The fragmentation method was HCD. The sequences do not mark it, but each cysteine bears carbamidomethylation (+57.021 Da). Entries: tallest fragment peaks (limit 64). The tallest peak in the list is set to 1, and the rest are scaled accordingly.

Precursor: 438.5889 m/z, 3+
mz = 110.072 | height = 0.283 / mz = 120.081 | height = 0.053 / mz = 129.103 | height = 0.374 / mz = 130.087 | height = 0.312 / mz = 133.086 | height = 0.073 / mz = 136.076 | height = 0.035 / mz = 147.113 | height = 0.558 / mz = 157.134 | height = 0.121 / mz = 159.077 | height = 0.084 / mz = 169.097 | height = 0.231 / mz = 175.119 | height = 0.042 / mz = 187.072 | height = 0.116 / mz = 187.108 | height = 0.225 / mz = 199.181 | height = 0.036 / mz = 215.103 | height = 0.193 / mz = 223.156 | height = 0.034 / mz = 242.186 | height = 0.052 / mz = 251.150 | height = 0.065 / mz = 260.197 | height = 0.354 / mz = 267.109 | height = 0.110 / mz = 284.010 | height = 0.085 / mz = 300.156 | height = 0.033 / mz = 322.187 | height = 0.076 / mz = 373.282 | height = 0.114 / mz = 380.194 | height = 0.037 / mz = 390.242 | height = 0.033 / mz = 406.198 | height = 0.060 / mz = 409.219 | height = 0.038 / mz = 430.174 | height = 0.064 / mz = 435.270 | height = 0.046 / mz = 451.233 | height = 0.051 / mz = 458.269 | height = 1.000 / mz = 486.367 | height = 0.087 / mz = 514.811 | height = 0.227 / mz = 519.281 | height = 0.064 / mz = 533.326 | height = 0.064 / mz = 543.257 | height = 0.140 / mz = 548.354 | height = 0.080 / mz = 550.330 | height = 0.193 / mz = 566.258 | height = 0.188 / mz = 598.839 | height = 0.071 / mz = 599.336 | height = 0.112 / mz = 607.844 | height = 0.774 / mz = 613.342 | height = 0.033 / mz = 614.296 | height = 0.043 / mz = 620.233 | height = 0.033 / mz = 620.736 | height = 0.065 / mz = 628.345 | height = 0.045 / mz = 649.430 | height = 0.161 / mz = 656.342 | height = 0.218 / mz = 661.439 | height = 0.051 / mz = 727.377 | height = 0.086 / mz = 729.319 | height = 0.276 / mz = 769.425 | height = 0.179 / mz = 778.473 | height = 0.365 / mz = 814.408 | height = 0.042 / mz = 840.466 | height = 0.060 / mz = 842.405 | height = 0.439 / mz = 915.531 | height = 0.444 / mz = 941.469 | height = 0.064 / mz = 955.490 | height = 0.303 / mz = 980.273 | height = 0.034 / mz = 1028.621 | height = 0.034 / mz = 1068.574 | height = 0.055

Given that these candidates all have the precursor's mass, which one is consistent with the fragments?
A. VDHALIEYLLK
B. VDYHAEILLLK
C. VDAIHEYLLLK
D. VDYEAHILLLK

The answer is C.

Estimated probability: 99%
Assignments: 110.072 immonium H | 129.103 y1-H2O | 130.087 y1-NH3 | 136.076 immonium Y | 147.113 y1 | 159.077 int(DA-CO) | 187.072 int(DA) | 187.108 a2 | 215.103 b2 | 223.156 int(IH-CO) | 242.186 y2-H2O | 251.150 int(IH) | 260.197 y2 | 267.109 int(HE) | 300.156 int(DAI) | 322.187 int(AIH) | 373.282 y3 | 380.194 int(IHE) | 390.242 int(YLL) | 406.198 int(EYL) | 430.174 int(HEY) | 451.233 int(AIHE) | 458.269 y7++ | 486.367 y4 | 514.811 y8++ | 519.281 int(EYLL) | 543.257 int(IHEY) | 550.330 y9++ | 598.839 y10-H2O++ | 599.336 y10-NH3++ | 607.844 y10++ | 649.430 y5 | 778.473 y6 | 915.531 y7 | 941.469 b8 | 1028.621 y8